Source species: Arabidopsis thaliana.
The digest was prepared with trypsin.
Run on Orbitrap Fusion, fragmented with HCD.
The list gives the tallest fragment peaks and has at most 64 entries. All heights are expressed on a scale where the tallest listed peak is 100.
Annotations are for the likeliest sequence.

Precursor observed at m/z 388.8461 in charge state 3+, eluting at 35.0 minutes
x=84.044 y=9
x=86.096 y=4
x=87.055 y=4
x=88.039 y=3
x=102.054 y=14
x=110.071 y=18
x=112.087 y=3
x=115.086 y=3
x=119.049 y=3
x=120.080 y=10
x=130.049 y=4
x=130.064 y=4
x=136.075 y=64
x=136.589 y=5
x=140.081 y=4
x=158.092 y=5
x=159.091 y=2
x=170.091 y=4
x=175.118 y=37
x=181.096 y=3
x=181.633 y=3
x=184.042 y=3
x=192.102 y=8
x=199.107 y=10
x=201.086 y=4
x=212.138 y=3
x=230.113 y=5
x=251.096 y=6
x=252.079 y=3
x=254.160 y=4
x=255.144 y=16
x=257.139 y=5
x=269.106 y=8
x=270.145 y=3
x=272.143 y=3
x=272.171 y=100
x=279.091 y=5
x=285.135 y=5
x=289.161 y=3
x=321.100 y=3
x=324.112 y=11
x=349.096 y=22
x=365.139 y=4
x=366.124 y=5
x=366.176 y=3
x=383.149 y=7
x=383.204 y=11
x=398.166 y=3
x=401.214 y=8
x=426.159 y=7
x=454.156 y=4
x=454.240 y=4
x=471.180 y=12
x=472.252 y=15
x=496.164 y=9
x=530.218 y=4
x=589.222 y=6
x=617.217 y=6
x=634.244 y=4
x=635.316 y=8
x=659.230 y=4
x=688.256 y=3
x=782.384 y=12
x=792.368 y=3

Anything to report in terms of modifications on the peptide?
No, nothing to report.

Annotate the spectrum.
84.044 is imm E-H2O, 87.055 is a1, 102.054 is imm E, 110.071 is imm H, 112.087 is imm R-NH3, 120.080 is imm F, 136.075 is imm Y, 136.589 is y2²⁺, 158.092 is y1-NH3, 175.118 is y1, 192.102 is y3-H2O²⁺, 201.086 is AE internal, 254.160 is y2-H2O, 255.144 is y2-NH3, 257.139 is HF-CO internal, 269.106 is MH internal, 272.171 is y2, 285.135 is HF internal, 365.139 is b3-H2O, 366.124 is b3-NH3, 383.149 is b3, 383.204 is y3-H2O, 401.214 is y3, 454.240 is y4-H2O, 472.252 is y4, 530.218 is b4, 635.316 is y5, 782.384 is y6

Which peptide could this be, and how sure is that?
  NMHFYAEPR | very high

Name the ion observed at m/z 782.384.
m/z 782.384 is due to y6, that is, the last 6 residues (FYAEPR), charge 1+.